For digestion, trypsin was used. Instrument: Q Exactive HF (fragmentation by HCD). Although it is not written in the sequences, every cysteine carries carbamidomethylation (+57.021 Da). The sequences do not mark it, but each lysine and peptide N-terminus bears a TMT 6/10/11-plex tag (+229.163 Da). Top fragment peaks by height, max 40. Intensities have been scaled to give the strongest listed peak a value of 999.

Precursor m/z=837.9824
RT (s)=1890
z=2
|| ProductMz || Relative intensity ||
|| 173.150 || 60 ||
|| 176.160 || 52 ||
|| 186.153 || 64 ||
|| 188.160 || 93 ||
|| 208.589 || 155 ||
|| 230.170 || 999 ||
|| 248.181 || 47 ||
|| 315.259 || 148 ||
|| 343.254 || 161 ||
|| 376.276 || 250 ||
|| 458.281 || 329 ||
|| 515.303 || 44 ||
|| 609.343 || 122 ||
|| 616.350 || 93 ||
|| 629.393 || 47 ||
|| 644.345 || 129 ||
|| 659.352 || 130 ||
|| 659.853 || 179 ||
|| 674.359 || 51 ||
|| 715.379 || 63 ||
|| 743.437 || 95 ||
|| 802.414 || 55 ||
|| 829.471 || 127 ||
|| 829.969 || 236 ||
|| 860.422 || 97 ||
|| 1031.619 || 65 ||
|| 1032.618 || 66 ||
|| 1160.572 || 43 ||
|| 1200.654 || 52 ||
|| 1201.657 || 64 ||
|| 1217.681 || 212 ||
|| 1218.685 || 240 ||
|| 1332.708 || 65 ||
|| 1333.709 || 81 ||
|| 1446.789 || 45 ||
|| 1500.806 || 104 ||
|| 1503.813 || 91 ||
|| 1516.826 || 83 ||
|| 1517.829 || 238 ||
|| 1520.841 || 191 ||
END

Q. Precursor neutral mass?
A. 1673.950 Da = 2 × (m/z − 1.00728).

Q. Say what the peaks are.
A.
* 230.170 = intact tag
* 315.259 = a1
* 343.254 = b1
* 376.276 = y1
* 458.281 = b2
* 515.303 = b3
* 609.343 = y9 2+
* 616.350 = a4
* 629.393 = y3-NH3
* 644.345 = b4
* 715.379 = b5
* 743.437 = y4-NH3
* 802.414 = b6
* 829.471 = p-NH3 2+
* 829.969 = p-NH3 2+ isotope
* 1031.619 = y7
* 1032.618 = y7 isotope
* 1200.654 = y9-NH3
* 1201.657 = y9-NH3 isotope
* 1217.681 = y9
* 1218.685 = y9 isotope
* 1332.708 = y10
* 1333.709 = y10 isotope

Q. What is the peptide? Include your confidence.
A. {"LDGEASINNRK": 0.99}

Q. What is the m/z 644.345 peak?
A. The peak at m/z 644.345 is the ion b4, which here means the first 4 residues (LDGE), charge 1+.

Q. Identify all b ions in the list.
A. b1, b2, b3, b4, b5 and b6.

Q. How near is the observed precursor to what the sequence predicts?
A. The error is +2.2 ppm, given a calculated m/z of 837.9806.

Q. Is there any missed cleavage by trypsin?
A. Missed cleavages: 1; C-terminal to R10.